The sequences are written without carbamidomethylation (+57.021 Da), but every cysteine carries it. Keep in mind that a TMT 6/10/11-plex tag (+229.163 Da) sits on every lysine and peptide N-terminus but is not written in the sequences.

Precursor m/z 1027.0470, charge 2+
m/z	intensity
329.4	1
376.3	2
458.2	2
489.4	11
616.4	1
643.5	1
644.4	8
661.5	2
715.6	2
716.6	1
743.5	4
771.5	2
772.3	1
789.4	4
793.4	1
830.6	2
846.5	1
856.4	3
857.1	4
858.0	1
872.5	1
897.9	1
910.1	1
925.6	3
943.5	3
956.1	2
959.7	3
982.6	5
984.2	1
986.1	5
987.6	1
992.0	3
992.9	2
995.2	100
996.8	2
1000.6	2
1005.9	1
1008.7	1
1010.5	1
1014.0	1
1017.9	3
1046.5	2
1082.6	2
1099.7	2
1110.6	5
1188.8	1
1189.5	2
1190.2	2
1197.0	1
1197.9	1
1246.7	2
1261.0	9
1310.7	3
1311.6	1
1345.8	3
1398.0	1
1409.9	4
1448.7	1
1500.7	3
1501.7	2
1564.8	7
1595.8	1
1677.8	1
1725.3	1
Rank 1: VEADVSLSSM(+15.99)QGDLK
How sure: high, 99%
Mods: oxidation on M10 | Molecular formula: C81[13C]8H151N19[15N]2O31S | Calculated mass: 2052.0815 Da | Mass error: -1.0 ppm | Intensity explained: 23% | Bonds covered: 7 of 14 | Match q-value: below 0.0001 | Source protein: Protein AHNAK2 (AHNAK2, Q8IVF2) | Order not fixed by the main ion series: V1-D4, S8-Q11, G12-D13
Identified fragments:
y_2 489.4
b_4 644.4
b_13 1564.8
y_8 1110.6
y_11 1409.9
b_5 743.5
b_7-H2O 925.6
b_7 943.5
y_10 1310.7
b_6 830.6
a_5 715.6
b_9-H2O 1099.7
y_1 376.3
y_4 661.5
y_10 isotope 1311.6

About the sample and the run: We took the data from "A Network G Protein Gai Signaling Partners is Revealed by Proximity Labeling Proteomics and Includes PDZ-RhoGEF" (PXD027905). Organism of origin: Homo sapiens. Protease used: trypsin. Mass spectrometer: Orbitrap Fusion. Fragmentation method: CID. Expect fragment mass errors of up to 0.5 m/z.